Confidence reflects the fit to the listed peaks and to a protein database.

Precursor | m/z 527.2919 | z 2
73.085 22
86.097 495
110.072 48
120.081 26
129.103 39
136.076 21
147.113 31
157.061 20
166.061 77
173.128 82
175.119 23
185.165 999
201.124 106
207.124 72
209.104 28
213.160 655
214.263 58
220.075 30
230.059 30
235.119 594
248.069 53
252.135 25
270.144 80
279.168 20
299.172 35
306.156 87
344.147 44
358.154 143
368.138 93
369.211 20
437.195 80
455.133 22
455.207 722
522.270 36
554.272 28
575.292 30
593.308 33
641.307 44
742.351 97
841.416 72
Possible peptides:
1. VLVTSVPHAM (prob. 99%)
Modifications: none
Calculated mass: 1052.5689 Da
Precursor mass error: +0.4 ppm
Explained intensity: 83%
Backbone bonds with an ion: 6 of 9
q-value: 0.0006
Species: Mus musculus
Precursor neutral mass: 1052.569 Da
Assignments:
86.097 → immonium L/I
110.072 → immonium H
173.128 → internal VT-CO
185.165 → a2
201.124 → internal VT
207.124 → internal PH-CO
209.104 → internal HA
213.160 → b2
235.119 → internal PH
306.156 → internal PHA
358.154 → y3
437.195 → y4-H2O
455.207 → y4
554.272 → y5
641.307 → y6
742.351 → y7
841.416 → y8

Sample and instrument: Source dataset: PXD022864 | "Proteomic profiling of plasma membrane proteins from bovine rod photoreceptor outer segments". The study's record names Bos taurus and Mus musculus. Conditions of this sample: material: retina serial section; section number: 3. The peptides result from digestion with trypsin. The peptide ions were fragmented by HCD; the mass spectrometer was Q Exactive HF.